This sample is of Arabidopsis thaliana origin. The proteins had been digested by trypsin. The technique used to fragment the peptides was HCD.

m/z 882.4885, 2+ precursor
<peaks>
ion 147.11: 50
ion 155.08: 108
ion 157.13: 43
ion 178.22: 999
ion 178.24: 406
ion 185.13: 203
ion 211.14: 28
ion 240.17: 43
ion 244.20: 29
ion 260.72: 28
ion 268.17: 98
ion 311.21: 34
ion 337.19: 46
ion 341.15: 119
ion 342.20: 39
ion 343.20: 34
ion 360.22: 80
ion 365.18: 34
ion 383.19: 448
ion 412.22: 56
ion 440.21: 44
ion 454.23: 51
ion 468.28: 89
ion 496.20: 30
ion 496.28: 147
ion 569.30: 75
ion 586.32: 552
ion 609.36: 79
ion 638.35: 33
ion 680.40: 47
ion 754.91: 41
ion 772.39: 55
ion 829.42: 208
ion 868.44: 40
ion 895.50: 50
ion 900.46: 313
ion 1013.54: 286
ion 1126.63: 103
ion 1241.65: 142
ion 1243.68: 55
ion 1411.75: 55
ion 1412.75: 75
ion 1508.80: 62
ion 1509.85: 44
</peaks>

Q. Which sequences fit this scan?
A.
  IAAPGLDIIAGWPENVK, very strong, 99%

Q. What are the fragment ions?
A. 147.11 [y1]; 360.22 [y3]; 586.32 [y5]; 772.39 [y6]; 829.42 [y7]; 900.46 [y8]; 1013.54 [y9]; 1126.63 [y10]; 1241.65 [y11]; 1411.75 [y13]; 1508.80 [y14]; 754.91 [y14++]; 185.13 [b2]; 638.35 [b7]; 343.20 [y3-NH3]; 569.30 [y5-NH3]; 157.13 [a2]; 155.08 [int PG]; 268.17 [int PGL]; 341.15 [int PEN]; 342.20 [int LDI]; 383.19 [int PGLD]; 440.21 [int PENV]; 496.28 [int PGLDI]; 1412.75 [y13 M+1]

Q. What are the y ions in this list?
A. y1, y3, y5, y6, y7, y8, y9, y10, y11, y13 and y14.